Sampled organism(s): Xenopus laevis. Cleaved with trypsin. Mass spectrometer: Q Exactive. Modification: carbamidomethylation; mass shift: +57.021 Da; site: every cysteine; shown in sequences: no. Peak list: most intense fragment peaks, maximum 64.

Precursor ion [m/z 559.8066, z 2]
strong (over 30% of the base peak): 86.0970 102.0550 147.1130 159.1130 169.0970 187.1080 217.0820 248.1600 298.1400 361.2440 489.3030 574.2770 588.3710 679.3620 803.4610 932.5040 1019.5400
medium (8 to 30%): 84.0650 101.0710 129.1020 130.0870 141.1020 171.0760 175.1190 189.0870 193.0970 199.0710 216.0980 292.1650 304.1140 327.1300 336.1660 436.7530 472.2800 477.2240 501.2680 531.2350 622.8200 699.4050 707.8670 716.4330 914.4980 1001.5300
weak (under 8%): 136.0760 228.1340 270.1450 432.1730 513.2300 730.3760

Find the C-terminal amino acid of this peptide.
The residue is lysine (K).

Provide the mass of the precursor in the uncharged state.
Multiplying (m/z − 1.00728) by 2 gives a neutral mass of 1117.599 Da.

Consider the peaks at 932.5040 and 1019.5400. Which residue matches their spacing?
Between the peaks lies a gap of 87.0360, matching serine (S), for which the residue mass is 87.0320.

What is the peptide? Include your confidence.
  VSESQVQLTK | 0.99

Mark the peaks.
imm. L/I	86.0970
imm. Q	101.0710
imm. E	102.0550
y1-H2O+	129.1020
y1-NH3+	130.0870
y1+	147.1130
a2+	159.1130
b2-H2O+	169.0970
b2+	187.1080
internal SE-CO	189.0870
internal SE-H2O	199.0710
internal SQ	216.0980
internal SE	217.0820
internal QV	228.1340
y2+	248.1600
b3-H2O+	298.1400
internal SES	304.1140
y3+	361.2440
internal SESQ	432.1730
y4-NH3+	472.2800
y4+	489.3030
y9-H2O++	501.2680
b5-H2O+	513.2300
b5+	531.2350
y5+	588.3710
y6-NH3+	699.4050
y6+	716.4330
y7+	803.4610
y8-H2O+	914.4980
y8+	932.5040
y9-H2O+	1001.5300
y9+	1019.5400

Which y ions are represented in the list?
y1, y2, y3, y4, y5, y6, y7, y8 and y9.

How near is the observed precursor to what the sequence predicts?
The error is +0.7 ppm relative to the theoretical m/z of 559.8062.

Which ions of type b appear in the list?
b2 and b5.